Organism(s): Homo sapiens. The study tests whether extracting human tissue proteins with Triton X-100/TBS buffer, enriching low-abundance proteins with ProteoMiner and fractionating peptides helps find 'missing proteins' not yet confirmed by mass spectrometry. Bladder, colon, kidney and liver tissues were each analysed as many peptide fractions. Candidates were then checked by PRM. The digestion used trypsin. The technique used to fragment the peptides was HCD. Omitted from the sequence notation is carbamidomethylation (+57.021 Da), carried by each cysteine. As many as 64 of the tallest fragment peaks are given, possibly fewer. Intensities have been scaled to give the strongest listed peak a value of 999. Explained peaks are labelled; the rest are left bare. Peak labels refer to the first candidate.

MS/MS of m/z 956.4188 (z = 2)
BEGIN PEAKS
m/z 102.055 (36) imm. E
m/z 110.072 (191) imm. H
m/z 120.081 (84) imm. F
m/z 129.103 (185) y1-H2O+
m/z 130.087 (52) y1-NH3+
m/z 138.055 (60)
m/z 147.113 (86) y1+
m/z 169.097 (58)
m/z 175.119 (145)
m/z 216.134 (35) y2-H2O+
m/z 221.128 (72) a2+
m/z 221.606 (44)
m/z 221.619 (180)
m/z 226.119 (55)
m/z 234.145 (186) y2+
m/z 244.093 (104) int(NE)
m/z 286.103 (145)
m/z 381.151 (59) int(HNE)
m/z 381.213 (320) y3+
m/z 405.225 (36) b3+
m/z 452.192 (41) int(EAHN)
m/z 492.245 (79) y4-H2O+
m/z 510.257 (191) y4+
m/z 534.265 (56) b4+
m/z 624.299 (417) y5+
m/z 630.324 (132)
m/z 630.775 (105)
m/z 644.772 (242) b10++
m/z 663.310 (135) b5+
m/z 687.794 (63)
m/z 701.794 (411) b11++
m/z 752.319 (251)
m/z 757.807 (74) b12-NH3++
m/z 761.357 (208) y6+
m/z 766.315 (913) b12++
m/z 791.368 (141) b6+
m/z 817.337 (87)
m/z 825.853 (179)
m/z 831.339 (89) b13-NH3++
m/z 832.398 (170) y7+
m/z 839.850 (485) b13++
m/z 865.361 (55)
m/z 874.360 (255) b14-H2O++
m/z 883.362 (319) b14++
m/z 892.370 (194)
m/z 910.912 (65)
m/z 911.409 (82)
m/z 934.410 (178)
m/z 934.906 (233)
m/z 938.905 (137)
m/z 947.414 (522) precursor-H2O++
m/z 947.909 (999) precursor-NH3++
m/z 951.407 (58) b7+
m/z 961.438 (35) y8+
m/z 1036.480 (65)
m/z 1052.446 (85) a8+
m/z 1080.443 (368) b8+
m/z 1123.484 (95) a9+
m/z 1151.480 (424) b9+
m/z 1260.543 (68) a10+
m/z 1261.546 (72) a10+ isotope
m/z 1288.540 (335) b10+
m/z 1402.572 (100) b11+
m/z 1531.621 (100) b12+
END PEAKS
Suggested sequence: TFREEQCEAHNEFSK [confident, 99%]
PTMs: only the fixed ones
Mass error: +0.7 ppm
Backbone bonds with an ion: 12 of 14
From protein: A disintegrin and metalloproteinase with thrombospondin motifs 1 (ADAMTS1, Q9UHI8)
Location: 620-634
Neutral mass: 1910.823 Da